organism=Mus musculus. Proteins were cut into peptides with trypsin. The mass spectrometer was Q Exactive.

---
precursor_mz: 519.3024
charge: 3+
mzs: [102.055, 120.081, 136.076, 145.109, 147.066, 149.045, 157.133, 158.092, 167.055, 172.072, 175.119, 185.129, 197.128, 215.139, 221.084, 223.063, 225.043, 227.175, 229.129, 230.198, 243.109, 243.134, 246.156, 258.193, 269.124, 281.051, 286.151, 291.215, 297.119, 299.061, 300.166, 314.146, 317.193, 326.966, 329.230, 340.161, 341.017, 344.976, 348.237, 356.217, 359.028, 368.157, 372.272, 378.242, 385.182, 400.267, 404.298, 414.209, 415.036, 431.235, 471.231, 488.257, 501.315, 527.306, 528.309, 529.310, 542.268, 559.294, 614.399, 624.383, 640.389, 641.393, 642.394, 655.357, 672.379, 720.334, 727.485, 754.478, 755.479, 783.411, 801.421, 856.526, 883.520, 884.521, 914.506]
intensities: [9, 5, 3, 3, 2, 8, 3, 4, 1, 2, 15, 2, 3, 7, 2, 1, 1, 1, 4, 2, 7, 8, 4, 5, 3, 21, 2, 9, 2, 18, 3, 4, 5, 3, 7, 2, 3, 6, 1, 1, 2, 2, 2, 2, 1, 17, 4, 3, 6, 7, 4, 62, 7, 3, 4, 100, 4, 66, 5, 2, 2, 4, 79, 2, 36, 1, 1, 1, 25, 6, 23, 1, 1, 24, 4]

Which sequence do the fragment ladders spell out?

The precursor, m/z 519.3024 with charge state 3+, has neutral mass 1554.885 Da.

y ions, from the C-terminus, starting at water plus a proton (19.018):
y1 175.119: +156.101 = R
y2 246.156: +71.037 = A
y3 317.193: +71.037 = A
y4 431.235: +114.042 = N
y5 488.257: +57.022 = G
y6 559.294: +71.037 = A
y7 672.379: +113.085 = L/I
y8 801.421: +129.042 = E
y9 914.506: +113.085 = L/I
MH+ minus the last y ion: 641.39 = residues left unassigned

b series (read from the N-terminus; start 1.007, a proton):
b1 258.193: +257.186 = L/I with the terminal +144.10
b2 329.230: +71.037 = A
b3 400.267: +71.037 = A
b4 529.310: +129.043 = E
b5 642.394: +113.084 = L/I
b6 755.479: +113.085 = L/I
b7 884.521: +129.042 = E

Spectrum assigned to (+144.10)-LAAEILELAGNAAR (calc. 1554.885 Da). The ladders do not distinguish L from I.

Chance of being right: 99%
Interpreted peaks:
* 102.06 = imm E
* 145.11 = whole tag
* 157.13 = int. LA-28
* 158.09 = y1-17
* 172.07 = int. GN
* 175.12 = y1
* 185.13 = int. LA
* 215.14 = int. EI-28
* 227.18 = int. IL
* 229.13 = y2-17
* 230.20 = a1
* 243.11 = int. AGN
* 243.13 = int. EI
* 246.16 = y2
* 258.19 = b1
* 300.17 = y3-17
* 314.15 = int. AGNA
* 317.19 = y3
* 329.23 = b2
* 356.22 = int. EIL
* 372.27 = a3
* 400.27 = b3
* 414.21 = y4-17
* 431.24 = y4
* 471.23 = y5-17
* 488.26 = y5
* 501.32 = a4
* 529.31 = b4
* 542.27 = y6-17
* 559.29 = y6
* 614.40 = a5
* 624.38 = b5-18
* 642.39 = b5
* 655.36 = y7-17
* 672.38 = y7
* 727.49 = a6
* 755.48 = b6
* 783.41 = y8-18
* 801.42 = y8
* 856.53 = a7
* 884.52 = b7
* 914.51 = y9